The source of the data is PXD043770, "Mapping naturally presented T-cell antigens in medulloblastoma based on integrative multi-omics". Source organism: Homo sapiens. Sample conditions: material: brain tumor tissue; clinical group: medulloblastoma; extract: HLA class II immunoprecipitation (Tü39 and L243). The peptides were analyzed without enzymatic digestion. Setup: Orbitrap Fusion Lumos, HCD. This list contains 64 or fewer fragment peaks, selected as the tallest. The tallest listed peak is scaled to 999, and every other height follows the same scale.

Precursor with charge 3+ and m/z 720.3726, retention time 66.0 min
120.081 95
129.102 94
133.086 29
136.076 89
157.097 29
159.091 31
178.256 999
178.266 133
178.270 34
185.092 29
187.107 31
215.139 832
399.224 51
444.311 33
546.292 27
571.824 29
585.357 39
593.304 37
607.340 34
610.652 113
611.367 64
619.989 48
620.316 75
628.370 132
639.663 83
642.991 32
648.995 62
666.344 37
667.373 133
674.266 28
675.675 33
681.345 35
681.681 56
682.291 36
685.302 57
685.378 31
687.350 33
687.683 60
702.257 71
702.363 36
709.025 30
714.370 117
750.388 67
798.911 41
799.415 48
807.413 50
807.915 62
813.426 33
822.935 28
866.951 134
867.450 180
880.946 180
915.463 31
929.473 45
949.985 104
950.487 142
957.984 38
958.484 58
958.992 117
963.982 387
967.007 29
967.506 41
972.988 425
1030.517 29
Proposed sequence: WDRELISERWKNFPSPV
How sure: 0.90
Theoretical neutral mass: 2158.0960 Da | Precursor error: -0.0 ppm | Intensity explained: 38% | Bond coverage: 7 of 16 | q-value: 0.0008 | Source protein: Hemopexin (HPX, P02790) | Position in protein: 81-97 | Protein's organism: Homo sapiens | Observed mass: 2158.096 Da
Identified fragments: y2 at 215.139, y4 at 399.224, y5 at 546.292, b6 at 813.426, b9(2+) at 593.304, b11(2+) at 750.388, b12(2+) at 807.413, b13(2+) at 880.946, b14(2+) at 929.473, b15(2+) at 972.988, b15-18(2+) at 963.982, p-18(3+) at 714.370, immonium F at 120.081, immonium W at 159.091, b12(2+) M+1 at 807.915